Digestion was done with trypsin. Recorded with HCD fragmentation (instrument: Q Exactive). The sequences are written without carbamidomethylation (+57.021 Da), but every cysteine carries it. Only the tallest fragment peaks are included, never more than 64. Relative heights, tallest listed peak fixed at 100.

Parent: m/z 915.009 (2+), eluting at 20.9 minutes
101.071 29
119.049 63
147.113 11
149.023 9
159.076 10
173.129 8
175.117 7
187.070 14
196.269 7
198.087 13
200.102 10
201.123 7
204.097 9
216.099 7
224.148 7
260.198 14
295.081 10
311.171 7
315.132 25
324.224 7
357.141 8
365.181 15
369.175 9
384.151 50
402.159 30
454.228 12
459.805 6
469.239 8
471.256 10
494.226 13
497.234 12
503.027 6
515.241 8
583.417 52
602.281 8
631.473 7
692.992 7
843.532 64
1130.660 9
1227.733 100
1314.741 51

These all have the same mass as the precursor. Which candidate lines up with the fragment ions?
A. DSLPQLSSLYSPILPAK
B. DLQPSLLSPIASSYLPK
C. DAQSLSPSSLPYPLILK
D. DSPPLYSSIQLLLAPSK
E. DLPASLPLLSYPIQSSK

DAQSLSPSSLPYPLILK, choice C.

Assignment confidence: firm, 99%
Annotated peaks: imm(Q) (101.071), y1 (147.113), a2 (159.076), int(SL-CO) (173.129), b2 (187.070), int(QS-H2O) (198.087), int(AQ) (200.102), int(SL) (201.123), int(QS) (216.099), y2 (260.198), b3 (315.132), b4-H2O (384.151), b4 (402.159), int(LPYP) (471.256), b5-H2O (497.234), b5 (515.241), y5 (583.417), b6 (602.281), y7 (843.532), y10 (1130.660), y11 (1227.733), y12 (1314.741)